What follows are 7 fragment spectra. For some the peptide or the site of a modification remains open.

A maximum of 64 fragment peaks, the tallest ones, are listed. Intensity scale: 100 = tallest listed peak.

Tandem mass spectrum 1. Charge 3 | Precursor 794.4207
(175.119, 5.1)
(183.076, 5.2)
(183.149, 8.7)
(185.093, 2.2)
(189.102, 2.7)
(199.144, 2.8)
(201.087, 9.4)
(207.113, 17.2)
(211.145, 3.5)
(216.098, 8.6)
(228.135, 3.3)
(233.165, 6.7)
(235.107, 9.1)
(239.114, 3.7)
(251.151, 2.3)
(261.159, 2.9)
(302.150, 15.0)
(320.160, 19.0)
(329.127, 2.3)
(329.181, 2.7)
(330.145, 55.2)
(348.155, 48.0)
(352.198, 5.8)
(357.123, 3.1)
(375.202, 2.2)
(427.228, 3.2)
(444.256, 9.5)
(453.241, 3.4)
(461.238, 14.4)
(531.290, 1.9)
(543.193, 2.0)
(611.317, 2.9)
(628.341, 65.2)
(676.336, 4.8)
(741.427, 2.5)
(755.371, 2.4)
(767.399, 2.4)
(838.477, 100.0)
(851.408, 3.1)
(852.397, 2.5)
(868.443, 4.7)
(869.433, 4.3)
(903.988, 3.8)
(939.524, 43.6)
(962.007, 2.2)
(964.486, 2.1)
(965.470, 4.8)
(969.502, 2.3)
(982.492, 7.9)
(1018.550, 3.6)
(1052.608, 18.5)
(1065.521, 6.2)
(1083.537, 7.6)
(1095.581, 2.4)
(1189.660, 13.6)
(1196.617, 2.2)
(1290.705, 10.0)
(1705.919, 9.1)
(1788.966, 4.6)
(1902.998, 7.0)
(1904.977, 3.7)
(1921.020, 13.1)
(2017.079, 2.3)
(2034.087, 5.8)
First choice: [+42.0106]-ASFLNTSQSLTHITPIPSPATR
Confidence: 0.99
Competing matches: n/a
Precursor mass error: +0.7 ppm
Annotation:
(175.119, 5.1) [y1]
(183.076, 5.2) [b2-H2O]
(183.149, 8.7) [int PI-CO]
(185.093, 2.2) [int PS]
(189.102, 2.7) [?]
(199.144, 2.8) [?]
(201.087, 9.4) [b2]
(207.113, 17.2) [int SF-CO]
(211.145, 3.5) [int PI]
(216.098, 8.6) [int NT]
(228.135, 3.3) [int LN]
(233.165, 6.7) [int FL-CO]
(235.107, 9.1) [int SF]
(239.114, 3.7) [int TH]
(251.151, 2.3) [int HI]
(261.159, 2.9) [int FL]
(302.150, 15.0) [?]
(320.160, 19.0) [a3]
(329.127, 2.3) [?]
(329.181, 2.7) [int LNT]
(330.145, 55.2) [b3-H2O]
(348.155, 48.0) [b3]
(352.198, 5.8) [int LTH]
(357.123, 3.1) [?]
(375.202, 2.2) [int FLN]
(427.228, 3.2) [y4-NH3]
(444.256, 9.5) [y4]
(453.241, 3.4) [?]
(461.238, 14.4) [b4]
(531.290, 1.9) [y5]
(543.193, 2.0) [?]
(611.317, 2.9) [y6-NH3]
(628.341, 65.2) [y6]
(676.336, 4.8) [b6]
(741.427, 2.5) [y7]
(755.371, 2.4) [?]
(767.399, 2.4) [?]
(838.477, 100.0) [y8]
(851.408, 3.1) [?]
(852.397, 2.5) [?]
(868.443, 4.7) [?]
(869.433, 4.3) [?]
(903.988, 3.8) [y17++]
(939.524, 43.6) [y9]
(962.007, 2.2) [?]
(964.486, 2.1) [?]
(965.470, 4.8) [?]
(969.502, 2.3) [b18++]
(982.492, 7.9) [?]
(1018.550, 3.6) [?]
(1052.608, 18.5) [y10]
(1065.521, 6.2) [?]
(1083.537, 7.6) [?]
(1095.581, 2.4) [?]
(1189.660, 13.6) [y11]
(1196.617, 2.2) [?]
(1290.705, 10.0) [y12]
(1705.919, 9.1) [y16]
(1788.966, 4.6) [y17-H2O]
(1902.998, 7.0) [y18-H2O]
(1904.977, 3.7) [?]
(1921.020, 13.1) [y18]
(2017.079, 2.3) [?]
(2034.087, 5.8) [y19]

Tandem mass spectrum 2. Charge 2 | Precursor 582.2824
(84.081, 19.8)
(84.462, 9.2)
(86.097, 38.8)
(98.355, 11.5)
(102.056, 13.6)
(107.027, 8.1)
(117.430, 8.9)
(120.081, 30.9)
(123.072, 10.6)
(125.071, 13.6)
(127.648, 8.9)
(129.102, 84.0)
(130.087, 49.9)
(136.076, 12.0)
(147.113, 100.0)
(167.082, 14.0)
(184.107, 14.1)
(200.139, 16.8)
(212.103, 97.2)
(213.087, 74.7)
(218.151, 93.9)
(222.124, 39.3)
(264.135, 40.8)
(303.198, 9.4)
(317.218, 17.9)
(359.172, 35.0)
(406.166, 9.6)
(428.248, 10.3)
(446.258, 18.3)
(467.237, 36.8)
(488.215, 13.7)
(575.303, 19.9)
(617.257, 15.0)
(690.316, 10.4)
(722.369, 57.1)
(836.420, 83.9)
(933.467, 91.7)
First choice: [+42.0106]-STPNFEEVAK
Confidence: 0.99
Competing matches: n/a
Precursor mass error: -0.3 ppm
Annotation:
(84.081, 19.8) [imm. K-NH3]
(84.462, 9.2) [?]
(86.097, 38.8) [?]
(98.355, 11.5) [?]
(102.056, 13.6) [a1]
(107.027, 8.1) [?]
(117.430, 8.9) [?]
(120.081, 30.9) [imm. F]
(123.072, 10.6) [?]
(125.071, 13.6) [?]
(127.648, 8.9) [?]
(129.102, 84.0) [y1-H2O]
(130.087, 49.9) [y1-NH3]
(136.076, 12.0) [?]
(147.113, 100.0) [y1]
(167.082, 14.0) [?]
(184.107, 14.1) [int PN-CO]
(200.139, 16.8) [y2-H2O]
(212.103, 97.2) [int PN]
(213.087, 74.7) [b2-H2O]
(218.151, 93.9) [y2]
(222.124, 39.3) [?]
(264.135, 40.8) [?]
(303.198, 9.4) [?]
(317.218, 17.9) [y3]
(359.172, 35.0) [int PNF]
(406.166, 9.6) [?]
(428.248, 10.3) [y4-H2O]
(446.258, 18.3) [y4]
(467.237, 36.8) [y8++]
(488.215, 13.7) [int PNFE]
(575.303, 19.9) [y5]
(617.257, 15.0) [int PNFEE]
(690.316, 10.4) [?]
(722.369, 57.1) [y6]
(836.420, 83.9) [y7]
(933.467, 91.7) [y8]

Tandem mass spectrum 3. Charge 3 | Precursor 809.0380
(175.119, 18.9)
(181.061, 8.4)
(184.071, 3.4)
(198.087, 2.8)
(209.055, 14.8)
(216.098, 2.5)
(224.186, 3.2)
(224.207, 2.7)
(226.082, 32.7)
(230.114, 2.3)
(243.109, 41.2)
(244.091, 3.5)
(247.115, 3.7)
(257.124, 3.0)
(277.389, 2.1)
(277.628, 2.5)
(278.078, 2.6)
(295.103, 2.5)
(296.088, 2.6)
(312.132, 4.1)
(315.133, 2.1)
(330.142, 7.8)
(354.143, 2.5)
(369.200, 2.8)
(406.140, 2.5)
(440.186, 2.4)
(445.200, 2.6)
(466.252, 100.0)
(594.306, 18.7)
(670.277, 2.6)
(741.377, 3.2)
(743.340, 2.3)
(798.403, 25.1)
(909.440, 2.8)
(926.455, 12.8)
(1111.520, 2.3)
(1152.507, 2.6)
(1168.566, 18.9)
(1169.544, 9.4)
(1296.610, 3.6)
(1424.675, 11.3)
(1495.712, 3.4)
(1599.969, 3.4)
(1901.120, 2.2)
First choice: NQSQTQDQAGAQGGQQGFQPGHR
Confidence: 0.99
Competing matches: n/a
Precursor mass error: +0.3 ppm
Annotation:
(175.119, 18.9) [y1]
(181.061, 8.4) [?]
(184.071, 3.4) [?]
(198.087, 2.8) [int QS-H2O]
(209.055, 14.8) [?]
(216.098, 2.5) [int QS]
(224.186, 3.2) [?]
(224.207, 2.7) [?]
(226.082, 32.7) [b2-NH3]
(230.114, 2.3) [int QT]
(243.109, 41.2) [b2]
(244.091, 3.5) [int QD]
(247.115, 3.7) [?]
(257.124, 3.0) [int QQ]
(277.389, 2.1) [?]
(277.628, 2.5) [?]
(278.078, 2.6) [?]
(295.103, 2.5) [?]
(296.088, 2.6) [?]
(312.132, 4.1) [b3-H2O]
(315.133, 2.1) [?]
(330.142, 7.8) [b3]
(354.143, 2.5) [?]
(369.200, 2.8) [y3]
(406.140, 2.5) [?]
(440.186, 2.4) [b4-H2O]
(445.200, 2.6) [int QSQT]
(466.252, 100.0) [y4]
(594.306, 18.7) [y5]
(670.277, 2.6) [b6-NH3]
(741.377, 3.2) [y6]
(743.340, 2.3) [?]
(798.403, 25.1) [y7]
(909.440, 2.8) [y8-NH3]
(926.455, 12.8) [y8]
(1111.520, 2.3) [y10]
(1152.507, 2.6) [?]
(1168.566, 18.9) [y11]
(1169.544, 9.4) [?]
(1296.610, 3.6) [y12]
(1424.675, 11.3) [y14]
(1495.712, 3.4) [y15]
(1599.969, 3.4) [?]
(1901.120, 2.2) [?]

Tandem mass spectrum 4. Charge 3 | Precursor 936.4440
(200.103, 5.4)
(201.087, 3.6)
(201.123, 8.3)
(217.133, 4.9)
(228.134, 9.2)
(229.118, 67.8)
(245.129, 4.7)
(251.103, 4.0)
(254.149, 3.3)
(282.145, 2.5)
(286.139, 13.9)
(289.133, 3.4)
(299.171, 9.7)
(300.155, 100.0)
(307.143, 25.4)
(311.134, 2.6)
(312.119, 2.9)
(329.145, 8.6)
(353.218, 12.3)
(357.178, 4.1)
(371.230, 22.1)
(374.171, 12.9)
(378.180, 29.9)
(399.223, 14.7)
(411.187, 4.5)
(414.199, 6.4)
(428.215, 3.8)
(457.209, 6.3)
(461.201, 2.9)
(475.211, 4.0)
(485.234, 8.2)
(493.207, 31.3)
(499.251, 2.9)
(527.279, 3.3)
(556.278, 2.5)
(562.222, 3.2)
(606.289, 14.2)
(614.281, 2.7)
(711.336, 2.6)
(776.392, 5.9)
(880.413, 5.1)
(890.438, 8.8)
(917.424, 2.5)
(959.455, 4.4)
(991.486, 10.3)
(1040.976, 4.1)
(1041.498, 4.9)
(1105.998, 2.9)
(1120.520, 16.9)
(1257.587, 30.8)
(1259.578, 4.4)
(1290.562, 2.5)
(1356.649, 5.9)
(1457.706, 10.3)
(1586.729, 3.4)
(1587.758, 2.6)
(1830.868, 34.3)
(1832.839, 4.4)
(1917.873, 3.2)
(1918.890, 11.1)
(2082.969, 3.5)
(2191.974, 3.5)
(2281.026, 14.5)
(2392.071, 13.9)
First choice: IDAVQAEYSPFETVHETNGLIDAC[+57.0215]K
Confidence: 0.99
Competing matches: n/a
Precursor mass error: -0.6 ppm
Annotation:
(200.103, 5.4) [int QA]
(201.087, 3.6) [int AE]
(201.123, 8.3) [a2]
(217.133, 4.9) [int PF-CO]
(228.134, 9.2) [int VQ]
(229.118, 67.8) [b2]
(245.129, 4.7) [int PF]
(251.103, 4.0) [int YS]
(254.149, 3.3) [?]
(282.145, 2.5) [b3-H2O]
(286.139, 13.9) [int DAV]
(289.133, 3.4) [y2-H2O]
(299.171, 9.7) [int AVQ]
(300.155, 100.0) [b3]
(307.143, 25.4) [y2]
(311.134, 2.6) [int QAE-H2O]
(312.119, 2.9) [?]
(329.145, 8.6) [int QAE]
(353.218, 12.3) [?]
(357.178, 4.1) [?]
(371.230, 22.1) [a4]
(374.171, 12.9) [int PFE]
(378.180, 29.9) [y3]
(399.223, 14.7) [b4]
(411.187, 4.5) [?]
(414.199, 6.4) [int DAVQ]
(428.215, 3.8) [int VQAE]
(457.209, 6.3) [?]
(461.201, 2.9) [int SPFE]
(475.211, 4.0) [?]
(485.234, 8.2) [?]
(493.207, 31.3) [y4]
(499.251, 2.9) [?]
(527.279, 3.3) [b5]
(556.278, 2.5) [?]
(562.222, 3.2) [?]
(606.289, 14.2) [y5]
(614.281, 2.7) [?]
(711.336, 2.6) [?]
(776.392, 5.9) [y7]
(880.413, 5.1) [?]
(890.438, 8.8) [b8]
(917.424, 2.5) [?]
(959.455, 4.4) [b17++]
(991.486, 10.3) [y9]
(1040.976, 4.1) [y18++]
(1041.498, 4.9) [?]
(1105.998, 2.9) [?]
(1120.520, 16.9) [y10]
(1257.587, 30.8) [y11]
(1259.578, 4.4) [?]
(1290.562, 2.5) [?]
(1356.649, 5.9) [y12]
(1457.706, 10.3) [y13]
(1586.729, 3.4) [y14]
(1587.758, 2.6) [?]
(1830.868, 34.3) [y16]
(1832.839, 4.4) [?]
(1917.873, 3.2) [b17]
(1918.890, 11.1) [?]
(2082.969, 3.5) [?]
(2191.974, 3.5) [y19-H2O]
(2281.026, 14.5) [y20]
(2392.071, 13.9) [y21-NH3]

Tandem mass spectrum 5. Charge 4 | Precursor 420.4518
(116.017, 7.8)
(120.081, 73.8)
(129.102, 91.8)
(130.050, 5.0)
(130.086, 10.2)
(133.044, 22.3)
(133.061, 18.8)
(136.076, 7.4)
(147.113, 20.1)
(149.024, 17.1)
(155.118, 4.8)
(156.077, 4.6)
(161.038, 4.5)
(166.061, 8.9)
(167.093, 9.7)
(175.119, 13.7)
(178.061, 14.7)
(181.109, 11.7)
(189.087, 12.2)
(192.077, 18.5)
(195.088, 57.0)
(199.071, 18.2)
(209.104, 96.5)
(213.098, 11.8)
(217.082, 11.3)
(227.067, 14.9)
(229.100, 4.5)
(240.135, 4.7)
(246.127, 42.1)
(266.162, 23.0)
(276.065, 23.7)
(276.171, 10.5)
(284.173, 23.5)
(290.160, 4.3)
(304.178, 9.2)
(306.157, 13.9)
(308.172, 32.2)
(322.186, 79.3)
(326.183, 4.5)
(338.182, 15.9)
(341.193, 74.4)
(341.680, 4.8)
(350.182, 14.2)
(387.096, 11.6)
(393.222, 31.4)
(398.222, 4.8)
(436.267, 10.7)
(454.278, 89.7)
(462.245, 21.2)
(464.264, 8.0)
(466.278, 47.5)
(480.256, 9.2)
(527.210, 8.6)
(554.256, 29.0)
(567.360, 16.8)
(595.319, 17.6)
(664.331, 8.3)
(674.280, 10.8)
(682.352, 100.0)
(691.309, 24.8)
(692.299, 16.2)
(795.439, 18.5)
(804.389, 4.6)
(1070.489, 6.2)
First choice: AHIASEDC[+57.0215]ISEYRK
Confidence: 0.99
Competing matches: n/a
Precursor mass error: +0.0 ppm
Annotation:
(116.017, 7.8) [?]
(120.081, 73.8) [?]
(129.102, 91.8) [y1-H2O]
(130.050, 5.0) [?]
(130.086, 10.2) [y1-NH3]
(133.044, 22.3) [imm. C(cam)]
(133.061, 18.8) [?]
(136.076, 7.4) [imm. Y]
(147.113, 20.1) [y1]
(149.024, 17.1) [?]
(155.118, 4.8) [?]
(156.077, 4.6) [?]
(161.038, 4.5) [?]
(166.061, 8.9) [?]
(167.093, 9.7) [?]
(175.119, 13.7) [?]
(178.061, 14.7) [?]
(181.109, 11.7) [a2]
(189.087, 12.2) [?]
(192.077, 18.5) [?]
(195.088, 57.0) [?]
(199.071, 18.2) [?]
(209.104, 96.5) [b2]
(213.098, 11.8) [?]
(217.082, 11.3) [?]
(227.067, 14.9) [?]
(229.100, 4.5) [?]
(240.135, 4.7) [?]
(246.127, 42.1) [?]
(266.162, 23.0) [?]
(276.065, 23.7) [?]
(276.171, 10.5) [?]
(284.173, 23.5) [?]
(290.160, 4.3) [?]
(304.178, 9.2) [b3-H2O]
(306.157, 13.9) [?]
(308.172, 32.2) [?]
(322.186, 79.3) [b3]
(326.183, 4.5) [?]
(338.182, 15.9) [?]
(341.193, 74.4) [?]
(341.680, 4.8) [y5++]
(350.182, 14.2) [?]
(387.096, 11.6) [?]
(393.222, 31.4) [b4]
(398.222, 4.8) [y6++]
(436.267, 10.7) [?]
(454.278, 89.7) [?]
(462.245, 21.2) [b5-H2O]
(464.264, 8.0) [?]
(466.278, 47.5) [y3]
(480.256, 9.2) [b5]
(527.210, 8.6) [?]
(554.256, 29.0) [?]
(567.360, 16.8) [?]
(595.319, 17.6) [y4]
(664.331, 8.3) [?]
(674.280, 10.8) [?]
(682.352, 100.0) [y5]
(691.309, 24.8) [?]
(692.299, 16.2) [?]
(795.439, 18.5) [y6]
(804.389, 4.6) [?]
(1070.489, 6.2) [y8]

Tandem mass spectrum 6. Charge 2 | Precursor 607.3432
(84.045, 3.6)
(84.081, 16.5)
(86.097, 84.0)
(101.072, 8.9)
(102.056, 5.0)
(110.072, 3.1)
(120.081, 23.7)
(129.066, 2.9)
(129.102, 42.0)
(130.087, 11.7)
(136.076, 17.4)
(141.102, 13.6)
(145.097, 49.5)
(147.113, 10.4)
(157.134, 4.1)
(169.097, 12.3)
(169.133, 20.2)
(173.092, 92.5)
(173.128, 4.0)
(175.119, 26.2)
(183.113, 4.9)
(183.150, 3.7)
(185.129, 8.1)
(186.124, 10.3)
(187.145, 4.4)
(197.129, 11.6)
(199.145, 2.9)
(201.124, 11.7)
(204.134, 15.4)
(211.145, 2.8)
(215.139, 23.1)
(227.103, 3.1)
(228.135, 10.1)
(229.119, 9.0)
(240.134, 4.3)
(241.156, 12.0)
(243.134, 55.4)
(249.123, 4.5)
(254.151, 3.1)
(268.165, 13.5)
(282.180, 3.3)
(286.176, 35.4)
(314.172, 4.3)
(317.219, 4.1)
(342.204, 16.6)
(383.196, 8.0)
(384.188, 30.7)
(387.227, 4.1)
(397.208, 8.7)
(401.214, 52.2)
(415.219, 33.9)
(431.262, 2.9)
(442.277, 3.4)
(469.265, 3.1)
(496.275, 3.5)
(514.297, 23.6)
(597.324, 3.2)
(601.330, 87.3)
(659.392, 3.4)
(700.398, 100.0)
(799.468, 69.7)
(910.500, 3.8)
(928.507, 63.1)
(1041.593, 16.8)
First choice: TALEVVSIPER
Confidence: 0.99
Competing matches: n/a
Precursor mass error: +0.4 ppm
Annotation:
(84.045, 3.6) [imm. E-H2O]
(84.081, 16.5) [?]
(86.097, 84.0) [imm. L/I]
(101.072, 8.9) [?]
(102.056, 5.0) [imm. E]
(110.072, 3.1) [?]
(120.081, 23.7) [?]
(129.066, 2.9) [?]
(129.102, 42.0) [?]
(130.087, 11.7) [?]
(136.076, 17.4) [?]
(141.102, 13.6) [?]
(145.097, 49.5) [a2]
(147.113, 10.4) [?]
(157.134, 4.1) [int AL-CO]
(169.097, 12.3) [?]
(169.133, 20.2) [?]
(173.092, 92.5) [b2]
(173.128, 4.0) [int SI-CO]
(175.119, 26.2) [y1]
(183.113, 4.9) [int SI-H2O]
(183.150, 3.7) [int IP-CO]
(185.129, 8.1) [int AL]
(186.124, 10.3) [?]
(187.145, 4.4) [?]
(197.129, 11.6) [?]
(199.145, 2.9) [int VV]
(201.124, 11.7) [int SI]
(204.134, 15.4) [?]
(211.145, 2.8) [int IP]
(215.139, 23.1) [int LE-CO]
(227.103, 3.1) [int PE]
(228.135, 10.1) [?]
(229.119, 9.0) [int EV]
(240.134, 4.3) [?]
(241.156, 12.0) [?]
(243.134, 55.4) [int LE]
(249.123, 4.5) [?]
(254.151, 3.1) [?]
(268.165, 13.5) [b3-H2O]
(282.180, 3.3) [?]
(286.176, 35.4) [b3]
(314.172, 4.3) [int ALE]
(317.219, 4.1) [?]
(342.204, 16.6) [int LEV]
(383.196, 8.0) [?]
(384.188, 30.7) [y3-NH3]
(387.227, 4.1) [a4]
(397.208, 8.7) [b4-H2O]
(401.214, 52.2) [y3]
(415.219, 33.9) [b4]
(431.262, 2.9) [?]
(442.277, 3.4) [?]
(469.265, 3.1) [?]
(496.275, 3.5) [b5-H2O]
(514.297, 23.6) [?]
(597.324, 3.2) [?]
(601.330, 87.3) [y5]
(659.392, 3.4) [?]
(700.398, 100.0) [?]
(799.468, 69.7) [y7]
(910.500, 3.8) [y8-H2O]
(928.507, 63.1) [y8]
(1041.593, 16.8) [y9]

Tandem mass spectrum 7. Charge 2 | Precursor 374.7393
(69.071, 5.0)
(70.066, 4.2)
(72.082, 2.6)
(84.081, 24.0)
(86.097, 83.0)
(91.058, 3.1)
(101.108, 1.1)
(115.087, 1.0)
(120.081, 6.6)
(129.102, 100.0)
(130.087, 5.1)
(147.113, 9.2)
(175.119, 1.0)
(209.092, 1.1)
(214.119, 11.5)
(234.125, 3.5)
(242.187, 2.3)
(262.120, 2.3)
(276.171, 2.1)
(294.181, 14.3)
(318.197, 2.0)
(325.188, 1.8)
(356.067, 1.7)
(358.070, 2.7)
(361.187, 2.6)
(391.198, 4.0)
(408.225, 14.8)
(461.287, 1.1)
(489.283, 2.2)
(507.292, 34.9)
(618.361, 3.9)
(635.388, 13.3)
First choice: IKGVFGK
Confidence: 0.45
Competing matches: KIGVFGK (confidence 0.25)
Annotation (top candidate):
(69.071, 5.0) [?]
(70.066, 4.2) [?]
(72.082, 2.6) [imm. V]
(84.081, 24.0) [imm. K-NH3]
(86.097, 83.0) [imm. L/I]
(91.058, 3.1) [?]
(101.108, 1.1) [imm. K]
(115.087, 1.0) [?]
(120.081, 6.6) [imm. F]
(129.102, 100.0) [y1-H2O]
(130.087, 5.1) [y1-NH3]
(147.113, 9.2) [y1]
(175.119, 1.0) [?]
(209.092, 1.1) [?]
(214.119, 11.5) [?]
(234.125, 3.5) [?]
(242.187, 2.3) [b2]
(262.120, 2.3) [?]
(276.171, 2.1) [?]
(294.181, 14.3) [?]
(318.197, 2.0) [y6++]
(325.188, 1.8) [?]
(356.067, 1.7) [?]
(358.070, 2.7) [?]
(361.187, 2.6) [int GVFG]
(391.198, 4.0) [?]
(408.225, 14.8) [?]
(461.287, 1.1) [?]
(489.283, 2.2) [?]
(507.292, 34.9) [y5]
(618.361, 3.9) [y6-NH3]
(635.388, 13.3) [y6]

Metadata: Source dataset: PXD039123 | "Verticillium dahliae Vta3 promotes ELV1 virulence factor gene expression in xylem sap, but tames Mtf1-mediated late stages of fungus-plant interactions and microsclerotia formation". organism=Verticillium dahliae JR2. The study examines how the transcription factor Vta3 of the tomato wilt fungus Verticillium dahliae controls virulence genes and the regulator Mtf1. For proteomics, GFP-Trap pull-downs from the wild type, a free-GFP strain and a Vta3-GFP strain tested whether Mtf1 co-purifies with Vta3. The digesting enzyme was trypsin. The data come from Q Exactive HF. Processing: isotope clusters collapsed and converted to charge 1; other peaks left as measured.